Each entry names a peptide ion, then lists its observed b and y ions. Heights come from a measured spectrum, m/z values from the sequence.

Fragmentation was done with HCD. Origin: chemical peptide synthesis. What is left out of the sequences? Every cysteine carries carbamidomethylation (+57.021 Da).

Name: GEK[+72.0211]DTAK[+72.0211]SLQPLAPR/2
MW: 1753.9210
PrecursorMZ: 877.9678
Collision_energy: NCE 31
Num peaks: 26
175.119 490 y1
187.071 95 b2
272.172 670 y2
343.209 265 y3
387.187 329 b3
456.293 9 y4
481.227 7 b8 2+
502.214 94 b4
541.322 15 y9 2+
553.346 999 y5
603.262 64 b5
650.325 56 b11 2+
674.299 132 b6
681.404 194 y6
794.488 169 y7
849.457 11 y14 2+
874.415 66 b7
881.520 533 y8
961.447 35 b8
1074.531 24 b9
1081.636 290 y9
1152.674 197 y10
1202.590 18 b10
1253.721 80 y11
1368.748 234 y12
1568.864 15 y13

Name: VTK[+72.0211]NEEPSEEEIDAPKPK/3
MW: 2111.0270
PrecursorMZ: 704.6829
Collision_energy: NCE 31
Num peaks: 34
147.113 682 y1
201.123 245 b2
244.166 652 y2
258.145 243 b4 2+
270.679 145 y5 2+
372.261 50 y3
384.734 33 y7 2+
387.187 25 b6 2+
401.239 183 b3
449.256 63 y8 2+
469.313 567 y4
515.282 19 b4
540.350 588 y5
608.272 26 b10 2+
644.325 264 b5
655.377 772 y6
670.341 986 y12 2+
672.794 23 b11 2+
734.862 50 y13 2+
768.461 218 y7
773.368 164 b6
799.383 54 y14 2+
856.405 536 y15 2+
897.504 200 y8
956.463 999 y16 2+
957.452 461 b8
983.468 44 b17 2+
1026.547 275 y9
1155.589 69 y10
1215.538 91 b10
1242.621 60 y11
1344.580 56 b11
1468.717 20 y13
1597.759 36 y14

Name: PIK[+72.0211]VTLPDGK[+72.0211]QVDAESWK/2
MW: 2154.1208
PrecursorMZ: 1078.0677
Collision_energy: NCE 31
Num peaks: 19
147.113 344 y1
211.144 167 b2
411.260 910 b3
420.224 7 y3
510.329 454 b4
611.376 236 b5
620.304 182 y5
724.460 171 b6
735.331 176 y6
821.513 20 b7
834.399 98 y7
962.458 37 y8
993.562 18 b9
1162.574 18 y9
1219.595 67 y10
1321.736 26 b11
1431.675 999 y12
1544.759 69 y13
1645.807 143 y14

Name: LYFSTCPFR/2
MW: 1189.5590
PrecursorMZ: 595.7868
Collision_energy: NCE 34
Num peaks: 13
175.119 119 y1
277.155 206 b2
290.139 4 y4 2+
322.187 6 y2
340.663 6 y5 2+
419.240 137 y3
424.223 9 b3
511.255 22 b4
579.271 114 y4
680.318 193 y5
767.350 518 y6
914.419 999 y7
1077.482 174 y8

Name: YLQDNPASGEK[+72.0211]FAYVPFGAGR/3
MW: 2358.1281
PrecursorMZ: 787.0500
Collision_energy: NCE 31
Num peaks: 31
175.119 145 y1
232.140 41 y2
277.155 60 b2
302.664 177 y6 2+
352.198 20 y7 2+
360.199 117 y4
405.213 78 b3
507.267 143 y5
520.240 61 b4
604.320 999 y6
634.283 142 b5
638.296 75 b11 2+
703.389 236 y7
735.872 17 y13 2+
779.388 68 y14 2+
802.373 87 b7
828.881 12 b14 2+
863.433 33 y16 2+
866.452 242 y8
889.405 15 b8
920.455 10 y17 2+
937.489 254 y9
946.427 26 b9
977.968 51 y18 2+
1075.469 88 b10
1084.557 183 y10
1098.540 17 y20 2+
1275.585 33 b11
1470.738 11 y13
1493.691 14 b13
1656.754 13 b14

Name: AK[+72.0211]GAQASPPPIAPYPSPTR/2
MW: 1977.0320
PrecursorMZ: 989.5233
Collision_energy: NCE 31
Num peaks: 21
175.119 183 y1
272.160 206 b2
329.182 306 b3
373.219 41 y3
400.219 181 b4
460.251 9 y4
528.278 240 b5
557.304 74 y5
598.327 76 y11 2+
599.315 149 b6
646.854 161 y12 2+
686.347 78 b7
783.400 70 b8
817.420 330 y7
880.452 26 b9
1098.594 100 y10
1195.647 146 y11
1292.700 999 y12
1379.732 179 y13
1450.769 229 y14
1578.828 47 y15

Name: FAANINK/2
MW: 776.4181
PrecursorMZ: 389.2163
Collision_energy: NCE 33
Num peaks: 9
147.113 232 y1
219.113 419 b2
261.156 999 y2
290.150 54 b3
374.240 310 y3
404.193 33 b4
488.283 202 y4
559.320 644 y5
630.357 544 y6

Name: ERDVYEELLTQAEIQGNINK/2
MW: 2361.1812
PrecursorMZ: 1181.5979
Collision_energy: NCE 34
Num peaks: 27
147.113 476 y1
261.156 999 y2
286.151 187 b2
374.240 245 y3
401.178 227 b3
488.283 202 y4
500.246 142 b4
545.304 562 y5
663.310 232 b5
673.363 338 y6
724.357 171 b12 2+
786.447 369 y7
792.352 375 b6
915.489 155 y8
921.395 710 b7
986.527 149 y9
1034.479 508 b8
1117.077 152 y19 2+
1147.563 787 b9
1215.633 270 y11
1248.611 546 b10
1376.669 372 b11
1447.706 362 b12
1576.749 779 b13
1689.833 290 b14
1817.892 154 b15
1874.913 176 b16

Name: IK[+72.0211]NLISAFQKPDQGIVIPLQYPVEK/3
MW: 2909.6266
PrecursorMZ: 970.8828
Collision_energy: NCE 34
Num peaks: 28
147.113 75 y1
276.155 137 y2
314.207 613 b2
371.229 30 b6 2+
375.224 20 y3
428.250 905 b3
472.277 873 y4
487.271 46 y8 2+
541.334 452 b4
635.340 327 y5
654.419 63 b5
763.398 102 y6
812.488 20 b7
876.483 67 y7
912.517 40 y16 2+
913.015 89 b16 2+
973.535 999 y8
976.546 58 y17 2+
1086.619 196 y9
1087.615 113 b9
1129.115 44 y20 2+
1185.657 191 y21 2+
1185.688 191 y10
1268.712 107 b22 2+
1299.220 29 y23 2+
1355.793 62 y12
1695.932 242 y15
1825.022 43 b16

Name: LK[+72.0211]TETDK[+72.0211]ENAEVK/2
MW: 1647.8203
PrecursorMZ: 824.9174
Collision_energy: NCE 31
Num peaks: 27
147.113 356 y1
246.181 215 y2
314.207 860 b2
345.177 18 y6 2+
375.224 149 y3
415.255 250 b3
446.261 83 y4
480.748 22 b7 2+
544.298 46 b4
553.272 58 y9 2+
560.304 151 y5
637.809 18 b10 2+
645.345 21 b5
668.317 7 y11 2+
689.346 197 y6
702.330 85 b11 2+
760.372 100 b6
768.375 32 y12 2+
889.463 130 y7
960.488 8 b7
1004.490 270 y8
1089.531 25 b8
1105.537 417 y9
1234.580 227 y10
1335.627 999 y11
1403.654 16 b11
1535.744 33 y12

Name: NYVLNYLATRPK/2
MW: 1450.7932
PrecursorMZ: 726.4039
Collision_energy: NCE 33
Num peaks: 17
147.113 93 y1
244.166 110 y2
278.114 914 b2
377.182 854 b3
400.267 82 y3
490.266 76 b4
501.314 138 y4
538.317 54 y9 2+
572.352 400 y5
587.851 52 y10 2+
685.436 452 y6
767.372 33 b6
848.499 333 y7
962.542 754 y8
1075.626 999 y9
1174.694 450 y10
1208.642 57 b10

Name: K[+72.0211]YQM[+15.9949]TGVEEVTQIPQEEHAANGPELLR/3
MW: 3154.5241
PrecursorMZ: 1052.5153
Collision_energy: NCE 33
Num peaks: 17
175.119 427 y1
288.203 57 y2
364.187 264 b2
401.287 50 y3
492.245 298 b3
539.294 149 y10 2+
684.404 132 y6
780.892 503 y14 2+
798.447 188 y7
837.434 96 y15 2+
869.484 247 y8
940.521 229 y9
951.987 88 y17 2+
1077.580 220 y10
1206.623 147 y11
1560.776 999 y14
1673.861 60 y15